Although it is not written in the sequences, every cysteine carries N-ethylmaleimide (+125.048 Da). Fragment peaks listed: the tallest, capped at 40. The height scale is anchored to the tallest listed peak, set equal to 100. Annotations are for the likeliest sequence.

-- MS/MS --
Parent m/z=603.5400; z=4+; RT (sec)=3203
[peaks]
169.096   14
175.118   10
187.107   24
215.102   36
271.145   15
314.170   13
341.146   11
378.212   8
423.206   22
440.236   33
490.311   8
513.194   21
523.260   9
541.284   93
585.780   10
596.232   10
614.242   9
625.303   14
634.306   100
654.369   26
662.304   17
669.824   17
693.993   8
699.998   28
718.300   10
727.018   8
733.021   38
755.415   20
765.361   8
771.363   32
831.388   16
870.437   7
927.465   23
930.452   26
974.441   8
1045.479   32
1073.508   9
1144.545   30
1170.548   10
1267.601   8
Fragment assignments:
internal-AP 169.096
y1+ 175.118
a2+ 187.107
b2+ 215.102
y5++ 271.145
b3+ 314.170
internal-PGGE 341.146
y7++ 378.212
y13+++ 423.206
y4+ 440.236
internal-PGGEGD 513.194
y5+ 541.284
y12++ 585.780
y13-H2O++ 625.303
y13++ 634.306
y6+ 654.369
y19+++ 662.304
y14++ 669.824
y20+++ 699.998
y21+++ 733.021
y7+ 755.415
b15++ 771.363
y8+ 870.437
y9+ 927.465
b9+ 1073.508
b10+ 1144.545
y12+ 1170.548
y13+ 1267.601
ID: VDVLNTHMYAPGGEGDTITGAHR
Confidence: 0.99
Also possible: none close
PTMs: none
Chemical formula: C102H159N31O35S
Theoretical neutral mass: 2410.1336 Da
Cleavages seen: 13 of 22
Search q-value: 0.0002
Measured neutral mass: 2410.131 Da

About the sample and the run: Species listed for the study: Yarrowia lipolytica and Rhodotorula toruloides. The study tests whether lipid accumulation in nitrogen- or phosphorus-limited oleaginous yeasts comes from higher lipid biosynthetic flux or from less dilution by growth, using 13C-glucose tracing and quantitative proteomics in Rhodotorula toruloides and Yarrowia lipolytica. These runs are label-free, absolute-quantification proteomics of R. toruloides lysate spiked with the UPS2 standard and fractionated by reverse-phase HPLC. The sample: strain: IFO0880; material: cells; method: label-free data-dependent acquisition, Orbitrap Fusion Lumos. The peptides result from digestion with trypsin. Note that fragmentation was by HCD.